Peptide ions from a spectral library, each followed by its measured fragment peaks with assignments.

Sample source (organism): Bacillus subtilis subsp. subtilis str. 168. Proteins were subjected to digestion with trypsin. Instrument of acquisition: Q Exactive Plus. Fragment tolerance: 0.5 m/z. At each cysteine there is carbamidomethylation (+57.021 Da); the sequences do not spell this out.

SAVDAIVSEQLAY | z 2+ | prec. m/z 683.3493
-----
261.9 (4),
294.8 (8),
305.3 (4),
327.2 (3),
364.7 (13),
373.2 (6) (b4),
380.3 (4),
390.2 (3),
404.8 (6),
407.5 (4),
442.0 (5),
444.2 (9) (b5),
457.9 (6),
462.3 (3),
494.1 (6) (y4),
504.3 (12),
512.3 (8),
523.3 (9),
529.2 (24) (a6),
539.3 (26) (b6-H2O),
547.9 (27),
557.1 (85) (b6),
567.0 (10),
592.6 (48),
619.4 (31),
628.4 (22) (a7),
638.3 (22) (b7-H2O),
647.0 (10),
647.8 (11),
656.4 (37) (b7),
657.3 (11) (b7 isotope),
707.9 (4),
710.2 (64) (y6),
723.5 (3),
725.4 (6) (b8-H2O),
741.2 (3),
743.3 (5) (b8),
783.1 (7),
792.3 (4) (y7-NH3),
809.2 (100) (y7),
813.2 (3),
826.3 (10),
827.4 (6),
844.2 (4),
854.3 (4) (b9-H2O),
865.3 (3),
872.3 (7) (b9),
890.5 (4),
908.1 (4),
910.3 (3),
922.2 (8),
935.6 (4),
943.0 (5),
993.4 (7) (y9),
996.6 (3),
1000.5 (5) (b10),
1022.4 (3),
1107.8 (4),
1113.5 (14) (b11),
1123.0 (3),
1166.4 (5) (b12-H2O),
1184.6 (63) (b12),
1202.6 (4),
1328.8 (5)
-----
Assignment confidence: very strong, 99%